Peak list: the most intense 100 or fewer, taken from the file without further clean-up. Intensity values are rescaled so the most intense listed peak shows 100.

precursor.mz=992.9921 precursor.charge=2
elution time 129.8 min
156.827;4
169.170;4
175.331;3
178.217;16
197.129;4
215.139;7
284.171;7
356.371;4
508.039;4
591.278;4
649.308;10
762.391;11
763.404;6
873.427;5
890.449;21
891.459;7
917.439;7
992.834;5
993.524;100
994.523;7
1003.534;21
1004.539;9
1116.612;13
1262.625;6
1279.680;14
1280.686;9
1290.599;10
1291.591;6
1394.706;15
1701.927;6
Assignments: y6 649.31, y7 +I 762.39, y8 +Q 890.45, y9 +I 1003.53, y10 +L 1116.61, y11 +Y 1279.68, y12 +D 1394.71, b5 591.28, y8-NH3 873.43, a2 215.14, y8 M+1 891.46, y9 M+1 1004.54, y11 M+1 1280.69
Sequence: EISNFDYLIQINTMAGR
Posterior probability: 0.90
Explained intensity: 42%
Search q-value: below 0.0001
From protein: Neurobeachin-like protein 1 (NBEAL1, Q6ZS30)
Taxon: Homo sapiens
Observed mass: 1983.970 Da
Order not fixed by the main ion series: E1-F5, N12-R17

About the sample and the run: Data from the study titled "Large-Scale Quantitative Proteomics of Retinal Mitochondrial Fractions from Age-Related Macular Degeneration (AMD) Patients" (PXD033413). Origin (species): Homo sapiens. Experimental condition: material: retinal pigment epithelium, organelle-enriched fraction; clinical group: early AMD (Minnesota Grading System stage 2). Proteins were digested with trypsin. The mass spectrometer used for acquisition was Orbitrap Fusion Lumos.